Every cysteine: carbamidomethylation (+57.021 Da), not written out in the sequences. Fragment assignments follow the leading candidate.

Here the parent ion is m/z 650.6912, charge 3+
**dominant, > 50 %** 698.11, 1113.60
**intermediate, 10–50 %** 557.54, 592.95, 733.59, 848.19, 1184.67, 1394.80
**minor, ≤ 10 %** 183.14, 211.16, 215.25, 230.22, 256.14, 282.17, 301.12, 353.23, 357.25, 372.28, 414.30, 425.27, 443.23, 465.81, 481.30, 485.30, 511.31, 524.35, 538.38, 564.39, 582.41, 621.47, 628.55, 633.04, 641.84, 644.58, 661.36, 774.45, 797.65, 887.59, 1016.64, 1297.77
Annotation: 524.35 is y3 +WYR | 661.36 is y4 +H | 774.45 is y5 +I | 887.59 is y6 +I | 1016.64 is y7 +E | 1113.60 is y8 +P | 557.54 is y8²⁺ | 1184.67 is y9 +A | 592.95 is y9²⁺ | 1297.77 is y10 +L | 1394.80 is y11 +P | 698.11 is y11²⁺ | 465.81 is y11³⁺ | 733.59 is y12²⁺ +A | 797.65 is y14²⁺ +GA | 848.19 is y15²⁺ +T | 256.14 is b3 +AAI | 357.25 is b4 +T | 414.30 is b5 +G | 485.30 is b6 +A | 538.38 is b7-H2O
Matches:
1. AAITGAAPLAPEIIHWYR, probability 0.99
Modified residues: none | Molecular formula: C92H140N24O23 | Error: -0.3 ppm | Explained intensity: 82% | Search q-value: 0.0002 | Observed mass: 1949.052 Da | Residues whose order the peaks leave open: A1-I3, W16-R18

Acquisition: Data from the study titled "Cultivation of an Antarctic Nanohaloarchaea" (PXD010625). The sample was digested using trypsin. Acquisition was done on Orbitrap Fusion Lumos. Fragment tolerance: 0.5 m/z.